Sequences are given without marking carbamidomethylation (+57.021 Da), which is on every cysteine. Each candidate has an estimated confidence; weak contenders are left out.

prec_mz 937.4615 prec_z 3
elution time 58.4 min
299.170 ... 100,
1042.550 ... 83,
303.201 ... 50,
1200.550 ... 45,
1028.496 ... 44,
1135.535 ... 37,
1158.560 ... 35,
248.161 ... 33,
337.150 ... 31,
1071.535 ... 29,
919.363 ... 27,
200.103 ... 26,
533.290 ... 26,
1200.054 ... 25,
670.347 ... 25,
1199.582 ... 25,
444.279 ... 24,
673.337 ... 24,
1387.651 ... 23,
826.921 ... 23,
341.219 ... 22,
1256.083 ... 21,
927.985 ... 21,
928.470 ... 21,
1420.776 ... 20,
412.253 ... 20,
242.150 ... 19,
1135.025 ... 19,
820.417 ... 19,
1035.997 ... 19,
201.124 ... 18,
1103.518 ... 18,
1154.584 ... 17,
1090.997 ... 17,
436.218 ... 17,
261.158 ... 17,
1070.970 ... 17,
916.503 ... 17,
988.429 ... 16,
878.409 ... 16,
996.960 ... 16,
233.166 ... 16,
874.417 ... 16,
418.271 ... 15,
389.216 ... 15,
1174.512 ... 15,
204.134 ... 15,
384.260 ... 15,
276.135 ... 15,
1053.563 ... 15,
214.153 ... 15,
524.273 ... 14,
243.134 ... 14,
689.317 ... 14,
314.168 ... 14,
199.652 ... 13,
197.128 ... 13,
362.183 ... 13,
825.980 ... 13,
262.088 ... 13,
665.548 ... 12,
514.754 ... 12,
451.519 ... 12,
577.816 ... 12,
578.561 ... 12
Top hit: VAQLEAQCQEPCK(me3)DTVQIHDITGK (30%)
Neutral mass: 2809.363 Da
What each peak is: 204.134 [y2] | 533.290 [y5] | 670.347 [y6] | 1035.997 [y17++] | 1135.535 [y19++] | 1200.054 [y20++] | 299.170 [b3] | 412.253 [b4] | 201.124 [y4-NH3++] | 524.273 [b5-NH3] | 384.260 [a4] | 314.168 [internal LEA] | 341.219 [internal VQI] | 1200.550 [y20++ 13C]

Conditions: Organism: Homo sapiens. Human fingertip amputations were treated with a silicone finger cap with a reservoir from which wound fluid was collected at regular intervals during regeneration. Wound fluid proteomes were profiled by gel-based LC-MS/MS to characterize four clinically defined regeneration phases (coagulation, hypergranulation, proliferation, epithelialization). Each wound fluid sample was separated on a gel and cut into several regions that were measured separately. The sample: material: wound fluid; clinical group: fingertip amputation wound; treatment: silicone finger cap. Proteins were cut into peptides with trypsin. Tandem mass spectra were obtained on Q Exactive HF.